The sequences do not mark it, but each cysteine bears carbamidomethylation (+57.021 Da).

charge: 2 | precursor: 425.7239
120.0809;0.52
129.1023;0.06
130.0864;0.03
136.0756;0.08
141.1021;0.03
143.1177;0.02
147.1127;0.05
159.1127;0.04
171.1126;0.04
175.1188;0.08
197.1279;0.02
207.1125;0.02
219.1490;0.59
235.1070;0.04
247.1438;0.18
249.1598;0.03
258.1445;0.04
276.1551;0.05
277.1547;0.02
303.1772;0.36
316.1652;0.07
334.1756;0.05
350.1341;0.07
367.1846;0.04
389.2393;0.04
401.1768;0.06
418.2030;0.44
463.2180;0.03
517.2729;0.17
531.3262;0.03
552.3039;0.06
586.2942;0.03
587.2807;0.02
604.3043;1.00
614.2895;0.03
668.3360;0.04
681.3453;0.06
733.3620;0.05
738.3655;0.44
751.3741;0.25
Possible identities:
1. VFSVN(+0.98)GAR [0.99]
Chemical formula: C37H59N11O12
Mass error: -1.4 ppm
Explained intensity: 75%
Bond coverage: 6 of 7
Protein match: RWD domain-containing protein 2B (RWDD2B, P57060)
Organism: Homo sapiens
Observed mass: 849.433 Da
Explained peaks:
- F immonium, 120.0809
- y1, 175.1188
- int. FS-CO, 207.1125
- a2, 219.1490
- int. FS, 235.1070
- b2, 247.1438
- y3, 303.1772
- b3-H2O, 316.1652
- b3, 334.1756
- y7-H2O++, 367.1846
- y4-NH3, 401.1768
- y4, 418.2030
- y5, 517.2729
- y6-H2O, 586.2942
- b6-H2O, 587.2807
- y6, 604.3043
- y7-H2O, 733.3620
- y7, 751.3741

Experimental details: The sample was taken from Homo sapiens. Digestion was done with trypsin. Note that fragmentation was by HCD.